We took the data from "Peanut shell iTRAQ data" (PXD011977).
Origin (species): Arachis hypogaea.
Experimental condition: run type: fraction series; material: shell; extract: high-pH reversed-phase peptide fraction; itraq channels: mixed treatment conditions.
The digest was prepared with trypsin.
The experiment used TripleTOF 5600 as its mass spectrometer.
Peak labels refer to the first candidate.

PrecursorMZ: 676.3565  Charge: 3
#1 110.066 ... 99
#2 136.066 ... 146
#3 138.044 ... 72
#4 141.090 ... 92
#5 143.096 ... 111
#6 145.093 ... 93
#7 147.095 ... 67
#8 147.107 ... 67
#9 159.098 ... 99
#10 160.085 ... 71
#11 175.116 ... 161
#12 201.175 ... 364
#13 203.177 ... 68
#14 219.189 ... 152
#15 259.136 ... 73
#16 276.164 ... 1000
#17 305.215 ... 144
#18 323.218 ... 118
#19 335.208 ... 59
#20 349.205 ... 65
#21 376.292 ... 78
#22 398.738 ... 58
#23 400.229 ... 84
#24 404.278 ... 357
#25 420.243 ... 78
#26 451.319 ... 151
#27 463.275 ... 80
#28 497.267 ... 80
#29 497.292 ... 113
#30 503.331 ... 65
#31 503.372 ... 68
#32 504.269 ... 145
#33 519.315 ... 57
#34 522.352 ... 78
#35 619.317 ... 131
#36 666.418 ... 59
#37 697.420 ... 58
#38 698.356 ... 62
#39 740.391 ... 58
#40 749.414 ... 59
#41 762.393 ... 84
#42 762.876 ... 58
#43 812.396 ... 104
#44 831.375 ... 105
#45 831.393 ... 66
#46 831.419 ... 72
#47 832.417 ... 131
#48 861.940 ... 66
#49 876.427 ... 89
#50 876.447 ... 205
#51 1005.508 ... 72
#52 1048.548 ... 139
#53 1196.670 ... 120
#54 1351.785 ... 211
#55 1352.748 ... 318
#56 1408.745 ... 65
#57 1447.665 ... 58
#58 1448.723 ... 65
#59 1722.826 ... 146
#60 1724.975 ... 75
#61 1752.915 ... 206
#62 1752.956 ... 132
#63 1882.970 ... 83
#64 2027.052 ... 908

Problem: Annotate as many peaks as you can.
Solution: 175.116 y1, 259.136 y2-NH3, 276.164 y2, 305.215 cleaved tag, 376.292 a1, 404.278 b1, 504.269 y4, 619.317 y5, 666.418 b3, 762.393 b11++, 812.396 y14++, 831.393 y7, 876.447 b13++, 1196.670 b8, 1408.745 b10, 2027.052 precursor

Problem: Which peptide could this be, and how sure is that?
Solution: [+304.2054]-VVYTTGRDPDDLDTR
Match confidence: very strong

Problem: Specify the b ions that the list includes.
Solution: b1, b3, b8, b10, b11 and b13.

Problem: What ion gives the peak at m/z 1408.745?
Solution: That peak, m/z 1408.745, is b10: the first 10 residues (VVYTTGRDPD), charge 1+.